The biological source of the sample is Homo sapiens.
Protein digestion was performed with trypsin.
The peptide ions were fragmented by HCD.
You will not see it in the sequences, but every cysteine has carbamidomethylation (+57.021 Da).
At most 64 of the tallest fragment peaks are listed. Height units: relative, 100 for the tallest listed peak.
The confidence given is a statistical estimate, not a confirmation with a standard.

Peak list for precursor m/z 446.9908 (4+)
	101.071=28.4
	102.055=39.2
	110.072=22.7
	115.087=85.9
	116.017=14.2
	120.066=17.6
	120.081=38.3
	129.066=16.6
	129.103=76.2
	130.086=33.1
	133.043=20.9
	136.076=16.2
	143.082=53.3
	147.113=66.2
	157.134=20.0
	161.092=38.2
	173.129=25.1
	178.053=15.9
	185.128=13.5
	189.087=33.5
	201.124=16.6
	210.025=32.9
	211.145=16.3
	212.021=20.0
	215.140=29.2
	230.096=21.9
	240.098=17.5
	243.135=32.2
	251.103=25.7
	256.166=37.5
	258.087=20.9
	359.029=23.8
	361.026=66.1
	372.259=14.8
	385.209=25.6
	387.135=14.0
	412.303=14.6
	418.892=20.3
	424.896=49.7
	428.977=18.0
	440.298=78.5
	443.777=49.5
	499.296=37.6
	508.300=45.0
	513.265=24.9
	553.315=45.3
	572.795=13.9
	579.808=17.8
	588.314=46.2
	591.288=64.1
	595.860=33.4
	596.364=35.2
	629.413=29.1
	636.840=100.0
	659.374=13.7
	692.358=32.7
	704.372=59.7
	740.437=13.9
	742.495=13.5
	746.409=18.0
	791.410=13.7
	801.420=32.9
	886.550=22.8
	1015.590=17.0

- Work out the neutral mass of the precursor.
  With 1.00728 as the proton mass, (m/z − 1.00728) × 4 = 1783.934 Da.

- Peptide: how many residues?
  The peptide has 16 residues.

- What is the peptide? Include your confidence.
  AALEQPCEGSLTRPKK
Estimated confidence: 0.90

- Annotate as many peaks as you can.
  147.113 y1 | 372.259 y3 | 629.413 y5 | 742.495 y6 | 886.550 y8 | 443.777 y8^2+ | 1015.590 y9 | 508.300 y9^2+ | 588.314 y10^2+ | 636.840 y11^2+ | 424.896 y11^3+ | 143.082 b2 | 256.166 b3 | 385.209 b4 | 513.265 b5 | 129.103 y1-H2O | 130.086 y1-NH3 | 499.296 y9-H2O^2+ | 692.358 y12-NH3^2+ | 115.087 a2 | 387.135 PCE internal | 101.071 imm(Q) | 102.055 imm(E) | 133.043 imm(C(cam))

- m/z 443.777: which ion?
  m/z 443.777 is identified as y8^2+, representing the last 8 residues (GSLTRPKK), charge 2+.

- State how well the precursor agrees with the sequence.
  Taking 446.9885 as the calculated m/z, the error equals +5.0 ppm.

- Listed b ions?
  b2, b3, b4 and b5.

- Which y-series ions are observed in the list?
  y1, y3, y5, y6, y8, y9, y10 and y11.